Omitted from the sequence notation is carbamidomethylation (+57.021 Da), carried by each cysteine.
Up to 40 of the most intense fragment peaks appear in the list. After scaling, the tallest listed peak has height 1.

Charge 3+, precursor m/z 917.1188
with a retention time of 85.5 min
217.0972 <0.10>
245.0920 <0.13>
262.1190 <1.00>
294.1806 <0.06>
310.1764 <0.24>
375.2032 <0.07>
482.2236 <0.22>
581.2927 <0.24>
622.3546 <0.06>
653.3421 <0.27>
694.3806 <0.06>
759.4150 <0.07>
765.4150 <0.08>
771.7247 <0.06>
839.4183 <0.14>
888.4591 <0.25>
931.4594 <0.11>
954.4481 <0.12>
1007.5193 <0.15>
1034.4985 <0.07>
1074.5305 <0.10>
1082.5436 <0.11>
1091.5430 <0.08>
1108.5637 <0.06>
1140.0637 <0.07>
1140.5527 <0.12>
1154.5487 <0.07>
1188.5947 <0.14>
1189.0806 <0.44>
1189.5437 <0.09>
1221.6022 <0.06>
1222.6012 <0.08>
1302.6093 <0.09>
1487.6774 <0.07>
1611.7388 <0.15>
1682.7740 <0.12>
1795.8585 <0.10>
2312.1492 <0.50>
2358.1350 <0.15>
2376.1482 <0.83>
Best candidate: FNIPPVGTVAHEWFM(+15.99)GNAAIVGDYK
Confidence: probable
Calculated mass: 2748.3370 Da; Cleavages seen: 9 of 24; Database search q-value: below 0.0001; Protein match: nicotinate phosphoribosyltransferase (SMACR_01330, A0A8S8ZW58); Observed mass: 2748.335 Da
Interpreted peaks:
310.1764  y2
482.2236  y4
581.2927  y5
694.3806  y6
765.4150  y7
1007.5193  y10
1154.5487  y11
262.1190  b2
375.2032  b3
2358.1350  y22-NH3
245.0920  b2-NH3
294.1806  PPV internal

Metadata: Species: Sordaria macrospora. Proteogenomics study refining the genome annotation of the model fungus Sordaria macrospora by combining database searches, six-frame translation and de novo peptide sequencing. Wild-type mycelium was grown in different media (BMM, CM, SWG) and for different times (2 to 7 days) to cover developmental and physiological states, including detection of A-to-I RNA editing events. Experimental condition: strain: R19027 (wild type); genotype: wild type; genome: PRJNA391581; material: mycelium; time: 7 days; medium: BMM liquid medium; method: trypsin digestion, pH 8. The sample was digested using trypsin.